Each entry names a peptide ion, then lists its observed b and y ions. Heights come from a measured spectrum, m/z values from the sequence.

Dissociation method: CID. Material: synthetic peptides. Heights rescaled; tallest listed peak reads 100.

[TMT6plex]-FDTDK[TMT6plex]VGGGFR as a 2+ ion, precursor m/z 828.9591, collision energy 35
```
(322.187 1) = y2
(377.239 8) = b1
(379.209 1) = y3
(436.230 4) = y4
(475.293 57) = y7(2+)
(492.266 42) = b2
(493.252 21) = y5
(532.806 3) = y8(2+)
(533.303 4) = b5(2+)
(582.837 3) = b6(2+)
(583.330 85) = y9(2+)
(592.320 6) = y6
(593.313 5) = b3
(611.348 4) = b7(2+)
(639.858 3) = b8(2+)
(640.843 9) = y10(2+)
(668.369 4) = b9(2+)
(708.340 98) = b4
(741.903 25) = b10(2+)
(949.578 100) = y7
(1064.605 4) = y8
(1065.598 10) = b5
(1164.667 8) = b6
(1165.653 37) = y9
(1221.688 3) = b7
(1280.680 9) = y10
(1335.731 2) = b9
(1482.799 11) = b10
```

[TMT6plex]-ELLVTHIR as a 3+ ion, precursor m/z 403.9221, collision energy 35
```
(175.119 6) = y1
(213.135 18) = y3(2+)
(263.658 40) = y4(2+)
(288.203 21) = y2
(313.193 23) = y5(2+)
(359.213 4) = b1
(369.735 2) = y6(2+)
(425.262 45) = y3
(426.277 12) = y7(2+)
(461.782 12) = b6(2+)
(472.297 43) = b2
(518.324 4) = b7(2+)
(526.310 100) = y4
(585.381 99) = b3
(625.378 23) = y5
(684.449 33) = b4
(785.497 7) = b5
```

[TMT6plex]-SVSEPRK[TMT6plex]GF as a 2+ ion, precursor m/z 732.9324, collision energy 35
```
(317.202 10) = b1
(416.271 10) = b2
(417.263 14) = y5(2+)
(443.253 1) = b6(2+)
(503.303 12) = b3
(525.301 2) = y7(2+)
(574.835 3) = y8(2+)
(580.366 9) = y3
(621.882 6) = b7(2+)
(632.345 70) = b4
(650.393 14) = b8(2+)
(833.519 100) = y5
(885.499 5) = b6
(962.562 2) = y6
(1049.594 9) = y7
(1148.662 5) = y8
```

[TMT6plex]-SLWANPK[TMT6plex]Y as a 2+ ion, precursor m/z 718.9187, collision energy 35
```
(317.202 21) = b1
(375.721 2) = y4(2+)
(411.240 2) = y5(2+)
(430.286 45) = b2
(504.279 5) = y6(2+)
(539.339 18) = y2
(560.821 7) = y7(2+)
(616.366 59) = b3
(628.382 89) = b7(2+)
(636.392 100) = y3
(687.403 75) = b4
(750.435 41) = y4
(801.446 71) = b5
(821.472 55) = y5
(898.498 2) = b6
(1007.551 46) = y6
(1120.635 14) = y7
```

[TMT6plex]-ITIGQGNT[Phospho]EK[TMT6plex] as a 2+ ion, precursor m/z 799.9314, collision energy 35
```
(343.254 18) = b1
(376.276 37) = y1
(444.302 20) = b2
(505.318 66) = y2
(521.742 1) = y7(2+)
(557.386 24) = b3
(578.284 2) = y8(2+)
(614.407 16) = b4
(628.808 3) = y9(2+)
(686.332 7) = y3
(742.466 100) = b5
(857.397 12) = y5
(913.530 8) = b7
(1042.477 29) = y7
(1094.544 3) = b8
(1155.561 6) = y8
(1223.587 12) = b9
(1256.609 17) = y9
```

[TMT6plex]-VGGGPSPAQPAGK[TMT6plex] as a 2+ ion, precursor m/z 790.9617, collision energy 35
```
(329.239 9) = b1
(376.276 5) = y1
(386.260 6) = b2
(433.297 16) = y2
(443.282 9) = b3
(449.271 1) = y7(2+)
(500.303 14) = b4
(504.334 4) = y3
(541.314 1) = y9(2+)
(597.356 1) = b5
(601.387 100) = y4
(626.846 2) = y12(2+)
(684.388 28) = b6
(729.446 7) = y5
(800.483 2) = y6
(852.478 15) = b8
(897.536 32) = y7
(980.536 61) = b9
(984.568 3) = y8
(1081.620 14) = y9
(1138.642 7) = y10
(1148.626 8) = b11
(1195.663 6) = y11
(1205.648 4) = b12
(1252.685 21) = y12
```

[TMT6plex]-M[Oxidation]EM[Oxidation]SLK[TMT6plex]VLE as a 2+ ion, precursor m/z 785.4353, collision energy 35
```
(506.248 7) = b2
(605.832 29) = b6(2+)
(655.367 29) = b7(2+)
(711.909 100) = b8(2+)
(717.471 7) = y4
(1064.622 14) = y7
```

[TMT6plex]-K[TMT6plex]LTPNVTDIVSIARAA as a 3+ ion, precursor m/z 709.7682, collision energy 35
```
(294.218 4) = b1(2+)
(350.760 8) = b2(2+)
(388.230 3) = y4
(401.284 28) = b3(2+)
(501.314 4) = y5
(506.831 30) = b5(2+)
(508.790 3) = y10(2+)
(556.366 15) = b6(2+)
(587.428 5) = b1
(588.346 22) = y6
(606.889 14) = b7(2+)
(615.346 1) = y12(2+)
(664.403 100) = b8(2+)
(687.415 27) = y7
(720.945 20) = b9(2+)
(770.479 15) = b10(2+)
(800.499 26) = y8
(801.560 18) = b3
(813.995 7) = b11(2+)
(870.537 2) = b12(2+)
(898.613 3) = b4
(906.056 2) = b13(2+)
(915.526 12) = y9
(1012.656 2) = b5
(1016.573 18) = y10
(1111.724 1) = b6
(1115.642 3) = y11
(1229.685 2) = y12
(1326.738 12) = y13
(1327.799 8) = b8
```

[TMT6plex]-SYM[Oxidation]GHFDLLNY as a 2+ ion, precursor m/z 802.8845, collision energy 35
```
(296.124 2) = y2
(409.208 1) = y3
(411.194 2) = b5(2+)
(484.729 3) = b6(2+)
(542.242 24) = b7(2+)
(598.784 45) = b8(2+)
(627.301 2) = b3
(655.326 41) = b9(2+)
(684.322 1) = b4
(712.348 100) = b10(2+)
(784.388 5) = y6
(821.381 7) = b5
(968.450 5) = b6
(1083.477 5) = b7
(1196.561 5) = b8
(1309.645 4) = b9
```

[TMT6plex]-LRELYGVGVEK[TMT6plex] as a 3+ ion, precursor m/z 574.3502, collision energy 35
```
(188.642 2) = y1(2+)
(250.181 3) = b2(2+)
(302.697 1) = y3(2+)
(314.703 14) = b3(2+)
(331.208 2) = y4(2+)
(343.254 3) = b1
(371.245 4) = b4(2+)
(376.276 56) = y1
(380.742 1) = y5(2+)
(452.776 19) = b5(2+)
(481.287 53) = b6(2+)
(490.784 2) = y7(2+)
(499.355 3) = b2
(505.318 100) = y2
(530.821 49) = b7(2+)
(547.326 4) = y8(2+)
(559.332 94) = b8(2+)
(604.387 19) = y3
(608.866 55) = b9(2+)
(611.848 5) = y9(2+)
(628.398 2) = b3
(661.408 90) = y4
(673.388 49) = b10(2+)
(689.898 6) = y10(2+)
(741.482 3) = b4
(760.477 9) = y5
(817.498 16) = y6
(904.545 14) = b5
(961.567 17) = b6
(980.561 4) = y7
(1060.635 11) = b7
(1093.646 4) = y8
(1117.657 11) = b8
(1216.725 2) = b9
(1345.768 2) = b10
```

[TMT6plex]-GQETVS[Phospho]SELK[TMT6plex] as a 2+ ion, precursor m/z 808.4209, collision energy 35
```
(287.192 6) = b1
(376.276 55) = y1
(415.250 17) = b2
(489.360 48) = y2
(544.293 46) = b3
(601.299 6) = y8(2+)
(618.402 15) = y3
(645.341 33) = b4
(705.434 100) = y4
(744.409 69) = b5
(872.433 23) = y5
(911.407 4) = b6
(971.501 5) = y6
(1072.549 14) = y7
(1127.482 16) = b8
(1201.591 5) = y8
(1240.566 22) = b9
```

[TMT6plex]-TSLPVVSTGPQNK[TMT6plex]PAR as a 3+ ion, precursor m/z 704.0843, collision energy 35
```
(331.218 8) = b1
(343.209 13) = y3
(350.737 4) = y4(2+)
(407.758 2) = y5(2+)
(418.250 22) = b2
(471.788 1) = y6(2+)
(520.314 20) = y7(2+)
(531.334 56) = b3
(548.825 27) = y8(2+)
(599.349 18) = y9(2+)
(628.387 6) = b4
(642.865 22) = y10(2+)
(692.399 21) = y11(2+)
(727.455 43) = b5
(741.933 3) = y12(2+)
(790.460 100) = y13(2+)
(814.510 6) = y5
(826.524 22) = b6
(847.002 15) = y14(2+)
(884.522 32) = b13(2+)
(890.518 27) = y15(2+)
(913.556 9) = b7
(933.048 4) = b14(2+)
(942.568 10) = y6
(968.567 30) = b15(2+)
(1014.603 4) = b8
(1039.621 18) = y7
(1071.625 5) = b9
(1096.642 18) = y8
(1197.690 8) = y9
(1284.722 15) = y10
(1383.791 6) = y11
(1410.779 2) = b12
(1579.912 4) = y13
```

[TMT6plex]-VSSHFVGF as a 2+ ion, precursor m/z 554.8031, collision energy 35
```
(166.086 2) = y1
(223.108 2) = y2
(320.684 29) = b4(2+)
(322.176 5) = y3
(329.239 1) = b1
(394.219 100) = b5(2+)
(416.271 3) = b2
(443.753 81) = b6(2+)
(469.245 3) = y4
(472.264 71) = b7(2+)
(503.303 5) = b3
(640.362 22) = b4
(693.336 1) = y6
(787.430 15) = b5
```

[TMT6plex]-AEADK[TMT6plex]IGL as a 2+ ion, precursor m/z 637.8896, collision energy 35
```
(301.207 9) = b1
(430.250 20) = b2
(487.290 53) = b5(2+)
(501.287 8) = b3
(543.832 68) = b6(2+)
(572.342 46) = b7(2+)
(616.314 100) = b4
(659.465 85) = y4
(774.492 8) = y5
(845.529 22) = y6
(973.572 1) = b5
(974.572 14) = y7
```